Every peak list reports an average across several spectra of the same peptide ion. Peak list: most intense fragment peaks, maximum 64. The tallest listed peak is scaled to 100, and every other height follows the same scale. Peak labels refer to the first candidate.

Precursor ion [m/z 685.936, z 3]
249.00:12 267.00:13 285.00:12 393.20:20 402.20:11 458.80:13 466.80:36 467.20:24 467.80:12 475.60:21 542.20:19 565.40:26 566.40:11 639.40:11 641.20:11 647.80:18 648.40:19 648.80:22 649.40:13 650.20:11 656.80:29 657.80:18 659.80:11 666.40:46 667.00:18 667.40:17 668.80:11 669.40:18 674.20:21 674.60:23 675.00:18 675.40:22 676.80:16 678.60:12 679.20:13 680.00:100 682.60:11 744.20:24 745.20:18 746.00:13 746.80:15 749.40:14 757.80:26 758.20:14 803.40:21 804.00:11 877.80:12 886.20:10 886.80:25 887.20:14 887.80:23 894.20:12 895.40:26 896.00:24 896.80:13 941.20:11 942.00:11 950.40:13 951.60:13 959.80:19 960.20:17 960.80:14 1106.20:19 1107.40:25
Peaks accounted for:
565.40 → y4
666.40 → y5 +T
803.40 → y6 +H
950.40 → y7 +F
656.80 → y10 2+ +C[+57.0215]SD
757.80 → y12 2+ +SD
895.40 → y14 2+ +C[+57.0215]D
959.80 → y15 2+ +E
542.20 → b4
744.20 → b6 +SD
402.20 → y3 or y6 2+
680.00 → precursor-H2O 3+
566.40 → y4 isotope
Call: HEC[+57.0215]DSDC[+57.0215]SDFHTYLNR
Assignment confidence: 0.99
Monoisotopic mass: 2054.7847 Da
Intensity explained: 31%
Cleavages seen: 8 of 15

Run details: Sample organism: Danio rerio. Ions fragmented via CID. Fragments were measured at unit resolution, so match them within 0.5 m/z.